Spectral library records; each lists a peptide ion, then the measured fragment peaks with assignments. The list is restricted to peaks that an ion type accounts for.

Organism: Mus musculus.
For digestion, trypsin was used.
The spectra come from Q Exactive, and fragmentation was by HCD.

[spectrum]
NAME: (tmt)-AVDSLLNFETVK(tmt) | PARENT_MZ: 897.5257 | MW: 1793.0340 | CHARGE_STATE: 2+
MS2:
120.081:13.9 (immonium F)
230.171:100.0 (tag ion)
273.213:23.3 (a1)
301.208:57.3 (b1)
372.281:13.0 (a2)
376.276:71.6 (y1)
400.276:23.4 (b2)
475.345:16.9 (y2)
515.304:85.7 (b3)
574.341:4.7 (a4)
576.393:26.0 (y3)
584.325:7.7 (b4-18)
602.335:37.5 (b4)
687.423:21.8 (y4-18)
697.410:5.5 (b5-18)
705.434:11.0 (y4)
715.419:31.3 (b5)
828.504:21.4 (b6)
852.507:9.6 (y5)
889.015:5.1 (p-17^2+)
942.547:16.9 (b7)
949.520:4.4 (y6-17)
966.547:14.8 (y6)
1079.628:6.6 (y7)
1089.617:6.1 (b8)
1218.658:4.9 (b9)
1279.748:8.2 (y9)
Est. probability: 0.99